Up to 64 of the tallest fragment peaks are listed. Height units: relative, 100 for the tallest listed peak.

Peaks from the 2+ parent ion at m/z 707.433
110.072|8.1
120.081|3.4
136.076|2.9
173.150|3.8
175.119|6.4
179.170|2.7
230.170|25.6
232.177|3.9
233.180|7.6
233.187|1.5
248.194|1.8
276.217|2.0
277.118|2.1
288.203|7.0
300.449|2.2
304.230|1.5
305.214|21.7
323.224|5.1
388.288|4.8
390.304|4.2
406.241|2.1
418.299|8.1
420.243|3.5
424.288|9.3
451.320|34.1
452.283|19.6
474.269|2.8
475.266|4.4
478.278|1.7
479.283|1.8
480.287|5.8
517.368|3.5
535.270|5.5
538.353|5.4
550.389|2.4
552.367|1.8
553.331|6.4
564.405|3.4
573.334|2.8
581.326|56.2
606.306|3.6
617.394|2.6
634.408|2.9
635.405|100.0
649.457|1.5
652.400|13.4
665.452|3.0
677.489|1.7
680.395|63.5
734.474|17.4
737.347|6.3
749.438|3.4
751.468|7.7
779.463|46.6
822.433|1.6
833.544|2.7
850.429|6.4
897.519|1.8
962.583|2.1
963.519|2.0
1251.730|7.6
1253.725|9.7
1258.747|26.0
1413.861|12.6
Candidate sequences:
1) [TMTpro]-FEVVPSK[TMTpro] - 99%
PTMs: a TMTpro tag on the N-terminus and a TMTpro tag on K7
Molecular formula: C54[13C]14H110N10[15N]4O17
Bonds covered: 6 of 6
Peak labels:
451.320 → y1
538.353 → y2
635.405 → y3
734.474 → y4
833.544 → y5
962.583 → y6
452.283 → b1
581.326 → b2
680.395 → b3
779.463 → b4
617.394 → y3-H2O
424.288 → a1
553.331 → a2
652.400 → a3
751.468 → a4
1413.861 → precursor
120.081 → imm(F)
305.214 → cleaved tag

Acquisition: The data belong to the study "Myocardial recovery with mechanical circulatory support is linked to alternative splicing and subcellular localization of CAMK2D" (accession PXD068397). Origin (species): Homo sapiens. Proteins were proteolysed with trypsin. Acquired on Q Exactive HF-X. Fragment m/z values are singly charged equivalents where a charge could be assigned, and as recorded otherwise.